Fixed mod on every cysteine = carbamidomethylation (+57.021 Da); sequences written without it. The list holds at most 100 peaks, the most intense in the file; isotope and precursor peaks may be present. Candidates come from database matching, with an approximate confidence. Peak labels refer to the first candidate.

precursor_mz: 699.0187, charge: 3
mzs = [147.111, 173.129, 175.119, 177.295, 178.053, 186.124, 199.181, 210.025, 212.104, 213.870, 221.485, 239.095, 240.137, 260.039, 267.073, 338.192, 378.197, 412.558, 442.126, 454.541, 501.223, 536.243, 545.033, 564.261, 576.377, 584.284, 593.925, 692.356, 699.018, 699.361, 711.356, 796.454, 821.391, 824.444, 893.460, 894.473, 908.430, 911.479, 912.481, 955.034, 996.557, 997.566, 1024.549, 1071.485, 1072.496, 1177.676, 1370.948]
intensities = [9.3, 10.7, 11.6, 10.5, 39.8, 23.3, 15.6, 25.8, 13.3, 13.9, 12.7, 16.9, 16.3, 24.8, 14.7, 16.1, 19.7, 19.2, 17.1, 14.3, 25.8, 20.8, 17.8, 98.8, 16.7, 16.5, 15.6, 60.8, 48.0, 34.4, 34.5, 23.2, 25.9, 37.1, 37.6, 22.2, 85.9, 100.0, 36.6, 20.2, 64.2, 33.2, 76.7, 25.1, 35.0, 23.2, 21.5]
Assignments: 147.111 (y1 +K); 378.197 (y4 +SSG); 564.261 (y6 +GE); 692.356 (y7 +K); 821.391 (y8 +E); 908.430 (y9 +S); 1071.485 (y10 +Y); 536.243 (y10^2); 501.223 (b4); 711.356 (b6 +PL); 824.444 (b7 +I); 911.479 (b8 +S); 1024.549 (b9 +I); 186.124 (y2-18); 584.284 (y11-17^2); 893.460 (b8-18); 996.557 (a9); 699.018 (precursor^3); 912.481 (b8 M+1); 997.566 (a9 M+1)
Suggested sequence: [Acetyl]-ACARPLISIYSEKGESSGK (99%)
Precursor mass error: -3.5 ppm | Bonds covered: 11 of 18 | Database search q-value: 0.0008 | Observed mass: 2094.034 Da

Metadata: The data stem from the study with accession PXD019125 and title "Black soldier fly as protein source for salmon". Derived from Salmo salar. The sample: material: skin mucus; time: 7 weeks of feeding. Enzyme: trypsin. Precursors were fragmented using HCD; instrument: Q Exactive.